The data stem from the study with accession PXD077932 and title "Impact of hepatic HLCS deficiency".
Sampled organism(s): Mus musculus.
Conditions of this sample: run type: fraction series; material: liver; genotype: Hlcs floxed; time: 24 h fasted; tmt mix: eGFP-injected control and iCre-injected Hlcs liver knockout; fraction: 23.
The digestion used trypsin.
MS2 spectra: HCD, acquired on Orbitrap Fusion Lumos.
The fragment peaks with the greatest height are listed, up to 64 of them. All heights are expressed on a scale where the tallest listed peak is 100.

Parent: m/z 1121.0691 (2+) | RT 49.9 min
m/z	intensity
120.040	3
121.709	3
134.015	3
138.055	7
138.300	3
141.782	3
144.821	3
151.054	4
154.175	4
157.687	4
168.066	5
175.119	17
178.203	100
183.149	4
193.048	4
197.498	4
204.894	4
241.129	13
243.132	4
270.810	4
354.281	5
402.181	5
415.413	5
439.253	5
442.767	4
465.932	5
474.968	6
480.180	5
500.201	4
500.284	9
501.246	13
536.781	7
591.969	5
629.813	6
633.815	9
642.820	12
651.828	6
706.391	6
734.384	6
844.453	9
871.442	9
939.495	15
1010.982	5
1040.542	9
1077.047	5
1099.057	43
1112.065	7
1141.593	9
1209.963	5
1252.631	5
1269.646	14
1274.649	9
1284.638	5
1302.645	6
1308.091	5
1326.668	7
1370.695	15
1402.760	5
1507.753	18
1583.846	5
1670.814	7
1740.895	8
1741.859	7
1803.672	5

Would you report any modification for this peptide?
No modification to report.

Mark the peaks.
175.119 (y1), 241.129 (b2-NH3), 402.181 (internal YHT), 439.253 (internal PLVE), 500.284 (b4), 501.246 (y3), 642.820 (b11-H2O^2), 651.828 (b11^2), 706.391 (a6), 734.384 (b6), 871.442 (b7), 939.495 (y7), 1040.542 (y8), 1112.065 (prec-H2O^2), 1141.593 (y9), 1252.631 (y10-NH3), 1269.646 (y10), 1274.649 (a11), 1284.638 (b11-H2O), 1302.645 (b11), 1370.695 (y11), 1507.753 (y12), 1670.814 (y13), 1740.895 (b15), 1741.859 (y14)

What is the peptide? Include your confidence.
TRLEAYHTQTTPLVEYYR
ID confidence: 99%

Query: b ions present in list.
b4, b6, b7, b11 and b15.

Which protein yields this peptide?
Adenylate kinase 2, mitochondrial (Ak2, Q9WTP6), residues 185 to 202.

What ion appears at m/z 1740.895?
What appears at m/z 1740.895 is b15, namely the first 15 residues (TRLEAYHTQTTPLVE), charge 1+.